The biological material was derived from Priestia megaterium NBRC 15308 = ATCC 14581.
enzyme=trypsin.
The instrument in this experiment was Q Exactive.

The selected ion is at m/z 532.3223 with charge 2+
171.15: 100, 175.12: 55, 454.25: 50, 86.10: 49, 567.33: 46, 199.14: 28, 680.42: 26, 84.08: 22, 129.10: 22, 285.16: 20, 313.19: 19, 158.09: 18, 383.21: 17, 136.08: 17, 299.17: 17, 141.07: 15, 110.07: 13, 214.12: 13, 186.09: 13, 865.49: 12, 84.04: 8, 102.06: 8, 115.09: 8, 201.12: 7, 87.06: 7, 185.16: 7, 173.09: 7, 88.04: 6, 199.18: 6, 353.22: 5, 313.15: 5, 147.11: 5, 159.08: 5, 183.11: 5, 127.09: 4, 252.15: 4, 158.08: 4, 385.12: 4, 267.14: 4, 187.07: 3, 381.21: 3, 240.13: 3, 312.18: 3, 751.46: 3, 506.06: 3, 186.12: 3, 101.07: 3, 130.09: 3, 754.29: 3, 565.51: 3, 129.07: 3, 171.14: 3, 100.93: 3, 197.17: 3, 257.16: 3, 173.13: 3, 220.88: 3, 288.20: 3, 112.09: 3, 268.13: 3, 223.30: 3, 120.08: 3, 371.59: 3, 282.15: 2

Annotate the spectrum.
y1 at 175.12 | y2 at 312.18 | y3 at 383.21 | y4 at 454.25 | y5 at 567.33 | y6 at 680.42 | y7 at 751.46 | y8 at 865.49 | b2 at 199.14 | b3 at 313.19 | y1-NH3 at 158.09 | a2 at 171.15 | NA internal at 186.09 | VN-CO internal at 186.12 | VN internal at 214.12 | VNA internal at 285.16 | NAL internal at 299.17 | immonium L/I at 86.10 | immonium N at 87.06 | immonium H at 110.07 | immonium R-NH3 at 112.09

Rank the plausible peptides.
VVNALIAAHR
Confidence in the match: 0.99
Could also be: none

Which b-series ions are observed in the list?
b2 and b3.

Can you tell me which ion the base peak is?
The ion at m/z 171.15 is a2, corresponding to the first 2 residues (VV), charge 1+, minus CO.